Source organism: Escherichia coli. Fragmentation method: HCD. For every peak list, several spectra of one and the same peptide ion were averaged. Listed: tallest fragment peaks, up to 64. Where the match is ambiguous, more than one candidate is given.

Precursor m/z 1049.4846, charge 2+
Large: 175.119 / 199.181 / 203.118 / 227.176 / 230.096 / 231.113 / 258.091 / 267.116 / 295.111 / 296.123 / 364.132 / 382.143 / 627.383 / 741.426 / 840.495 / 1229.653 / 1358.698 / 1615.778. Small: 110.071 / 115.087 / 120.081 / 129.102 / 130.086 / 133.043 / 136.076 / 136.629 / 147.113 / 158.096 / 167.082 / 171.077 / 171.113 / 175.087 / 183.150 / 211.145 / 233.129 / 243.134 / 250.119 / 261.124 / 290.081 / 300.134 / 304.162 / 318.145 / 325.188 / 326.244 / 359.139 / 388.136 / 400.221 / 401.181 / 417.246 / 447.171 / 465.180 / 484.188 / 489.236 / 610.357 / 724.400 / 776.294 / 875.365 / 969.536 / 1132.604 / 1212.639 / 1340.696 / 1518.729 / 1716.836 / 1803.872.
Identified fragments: 175.119 [y1], 304.162 [y2], 417.246 [y3], 627.383 [y5], 741.426 [y6], 840.495 [y7], 969.536 [y8], 1132.604 [y9], 1229.653 [y10], 1358.698 [y11], 1518.729 [y12], 1615.778 [y13], 1716.836 [y14], 1803.872 [y15], 295.111 [b2], 382.143 [b3], 400.221 [y3-NH3], 610.357 [y5-NH3], 724.400 [y6-NH3], 1340.696 [y11-H2O], 231.113 [b2-CH4SO], 318.145 [b3-CH4SO], 364.132 [b3-H2O], 465.180 [b4-H2O], 267.116 [a2], 183.150 [PI-CO internal], 199.181 [IL-CO internal], 211.145 [PI internal], 227.176 [IL internal], 230.096 [PC[Carbamidomethyl]-CO internal], 233.129 [PY-CO internal], 243.134 [LE internal], 258.091 [PC[Carbamidomethyl] internal], 261.124 [PY internal], 290.081 [C[Carbamidomethyl]E internal], 325.188 [NPI internal], 359.139 [TPC[Carbamidomethyl] internal], 484.188 [PC[Carbamidomethyl]EP internal], 489.236 [PYEV internal], 776.294 [PC[Carbamidomethyl]EPYE internal], 120.081 [imm(F)], 133.043 [imm(C(cam))], 136.076 [imm(Y)]
Sequences that fit:
- M[Oxidation]FSTPC[Carbamidomethyl]EPYEVNPILER 99%
Theoretical neutral mass: 2096.9547 Da
Share of listed intensity explained: 83%
Protein's organism: Escherichia coli
Residues the ladder does not order: M1-F2, P13-I14